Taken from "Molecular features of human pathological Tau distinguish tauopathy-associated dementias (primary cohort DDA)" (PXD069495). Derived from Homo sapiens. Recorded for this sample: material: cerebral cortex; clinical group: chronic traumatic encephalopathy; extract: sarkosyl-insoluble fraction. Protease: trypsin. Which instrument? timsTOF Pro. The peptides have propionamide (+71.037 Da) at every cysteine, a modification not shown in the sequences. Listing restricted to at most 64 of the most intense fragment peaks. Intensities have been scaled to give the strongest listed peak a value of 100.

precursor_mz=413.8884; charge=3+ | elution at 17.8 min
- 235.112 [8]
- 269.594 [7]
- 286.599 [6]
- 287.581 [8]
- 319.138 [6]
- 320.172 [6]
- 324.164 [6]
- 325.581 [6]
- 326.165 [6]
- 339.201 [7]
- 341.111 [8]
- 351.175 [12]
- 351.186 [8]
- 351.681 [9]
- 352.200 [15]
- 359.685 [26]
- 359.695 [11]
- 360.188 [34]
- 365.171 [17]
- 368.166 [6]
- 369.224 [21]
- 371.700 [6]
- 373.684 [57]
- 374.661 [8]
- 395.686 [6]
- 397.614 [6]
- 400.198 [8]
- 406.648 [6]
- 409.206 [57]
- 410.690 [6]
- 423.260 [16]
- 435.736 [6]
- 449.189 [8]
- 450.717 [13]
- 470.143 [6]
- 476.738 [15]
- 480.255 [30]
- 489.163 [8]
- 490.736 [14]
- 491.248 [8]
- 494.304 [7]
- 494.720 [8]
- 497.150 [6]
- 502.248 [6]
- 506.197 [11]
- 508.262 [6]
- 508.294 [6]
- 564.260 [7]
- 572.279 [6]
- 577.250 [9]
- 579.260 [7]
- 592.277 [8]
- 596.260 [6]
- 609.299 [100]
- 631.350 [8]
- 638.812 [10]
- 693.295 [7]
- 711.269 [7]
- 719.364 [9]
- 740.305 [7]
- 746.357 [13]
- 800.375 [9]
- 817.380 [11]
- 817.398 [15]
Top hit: QLQQE(-h2o)HAYLK 0.85
Calculated mass: 1238.6408 Da; Mass error: +2.1 ppm; Backbone bonds with an ion: 5 of 9; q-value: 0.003; Protein: Misshapen-like kinase 1 (MINK1, Q8N4C8); Protein positions: 468-477; Organism: Homo sapiens
Assignments:
* 423.260 = y3
* 494.304 = y4
* 631.350 = y5
* 371.700 = y6++
* 609.299 = b5
* 746.357 = b6
* 373.684 = b6++
* 817.398 = b7
* 409.206 = b7++
* 490.736 = b8++
* 491.248 = y8-NH3++
* 352.200 = b3-H2O
* 480.255 = b4-H2O
* 592.277 = b5-NH3
* 365.171 = b6-NH3++
* 800.375 = b7-NH3
* 400.198 = b7-H2O++